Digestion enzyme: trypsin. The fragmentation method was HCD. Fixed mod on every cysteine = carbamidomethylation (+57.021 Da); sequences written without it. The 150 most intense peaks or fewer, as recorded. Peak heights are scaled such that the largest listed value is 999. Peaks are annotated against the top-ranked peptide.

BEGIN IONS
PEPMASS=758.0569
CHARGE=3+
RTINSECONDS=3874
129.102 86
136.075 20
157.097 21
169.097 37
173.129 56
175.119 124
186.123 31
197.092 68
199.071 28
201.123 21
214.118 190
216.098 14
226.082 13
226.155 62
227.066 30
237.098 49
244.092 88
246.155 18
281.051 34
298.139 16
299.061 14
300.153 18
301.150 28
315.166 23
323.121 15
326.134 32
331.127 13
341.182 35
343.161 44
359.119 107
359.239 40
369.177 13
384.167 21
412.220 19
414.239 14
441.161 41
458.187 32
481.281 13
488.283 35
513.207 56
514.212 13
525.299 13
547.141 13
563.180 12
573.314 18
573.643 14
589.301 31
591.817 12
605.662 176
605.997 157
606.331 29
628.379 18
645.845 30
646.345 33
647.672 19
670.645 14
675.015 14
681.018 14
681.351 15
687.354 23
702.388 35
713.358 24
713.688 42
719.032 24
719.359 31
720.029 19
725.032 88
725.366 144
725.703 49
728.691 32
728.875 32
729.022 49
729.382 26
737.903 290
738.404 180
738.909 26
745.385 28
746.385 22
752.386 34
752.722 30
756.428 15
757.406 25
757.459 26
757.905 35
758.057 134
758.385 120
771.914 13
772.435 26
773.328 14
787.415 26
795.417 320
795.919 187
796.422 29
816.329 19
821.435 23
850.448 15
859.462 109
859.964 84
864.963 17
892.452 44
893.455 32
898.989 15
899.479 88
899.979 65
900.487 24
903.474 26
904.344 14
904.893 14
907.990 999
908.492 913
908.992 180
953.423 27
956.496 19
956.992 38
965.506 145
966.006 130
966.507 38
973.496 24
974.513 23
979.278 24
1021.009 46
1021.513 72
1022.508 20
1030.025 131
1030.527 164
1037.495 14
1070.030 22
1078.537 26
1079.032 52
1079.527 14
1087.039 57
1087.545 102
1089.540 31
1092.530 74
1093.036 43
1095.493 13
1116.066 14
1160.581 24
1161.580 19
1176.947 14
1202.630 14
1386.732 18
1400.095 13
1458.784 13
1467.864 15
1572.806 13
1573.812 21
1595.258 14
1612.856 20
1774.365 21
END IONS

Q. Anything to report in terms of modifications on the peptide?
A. No, there is none to report.

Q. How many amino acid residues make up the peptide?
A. Residues: 19.

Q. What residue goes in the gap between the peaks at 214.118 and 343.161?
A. gap=129.043; residue=glutamate (E); residue mass=129.043

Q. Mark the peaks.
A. 175.119 is y1 +R, 246.155 is y2 +A, 359.239 is y3 +I, 488.283 is y4 +E, 745.385 is y6 +QE, 892.452 is y7 +F, 589.301 is y9 2+ +RE, 645.845 is y10 2+ +L, 702.388 is y11 2+ +L, 737.903 is y12 2+ +A, 795.417 is y13 2+ +D, 859.462 is y14 2+ +K, 907.990 is y15 2+ +P, 965.506 is y16 2+ +D, 1030.025 is y17 2+ +E, 1087.039 is y18 2+ +N, 725.032 is y18 3+, 214.118 is b2 +VN, 343.161 is b3 +E, 458.187 is b4 +D, 1386.732 is y11-NH3, 1572.806 is y13-NH3, 898.989 is y15-H2O 2+, 899.479 is y15-NH3 2+, 956.496 is y16-H2O 2+, 956.992 is y16-NH3 2+, 197.092 is b2-NH3, 326.134 is b3-NH3, 441.161 is b4-NH3, 1078.537 is b10-NH3, 186.123 is a2, 315.166 is a3, 752.386 is precursor-NH3 3+, 758.057 is precursor 3+, 216.098 is internal-NE-CO, 226.082 is internal-NE-H2O, 226.155 is internal-PK, 244.092 is internal-NE, 300.153 is internal-DAL, 341.182 is internal-DPK, 359.119 is internal-NED, 412.220 is internal-PKDA, 525.299 is internal-PKDAL, 646.345 is y10 2+ isotope, 725.366 is y18 3+ isotope, 725.703 is y18 3+ 2nd isotope, 738.404 is y12 2+ isotope, 738.909 is y12 2+ 2nd isotope, 746.385 is y6 isotope, 752.722 is precursor-NH3 3+ isotope, 758.385 is precursor 3+ isotope, 795.919 is y13 2+ isotope, 796.422 is y13 2+ 2nd isotope, 859.964 is y14 2+ isotope, 893.455 is y7 isotope, 899.979 is y15-NH3 2+ isotope, 900.487 is y15-NH3 2+ 2nd isotope, 908.492 is y15 2+ isotope, 908.992 is y15 2+ 2nd isotope, 966.006 is y16 2+ isotope, 966.507 is y16 2+ 2nd isotope, 1030.527 is y17 2+ isotope, 1087.545 is y18 2+ isotope, 1573.812 is y13-NH3 isotope

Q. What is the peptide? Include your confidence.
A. {"VNEDPKDALLREFQEEIAR": 0.99}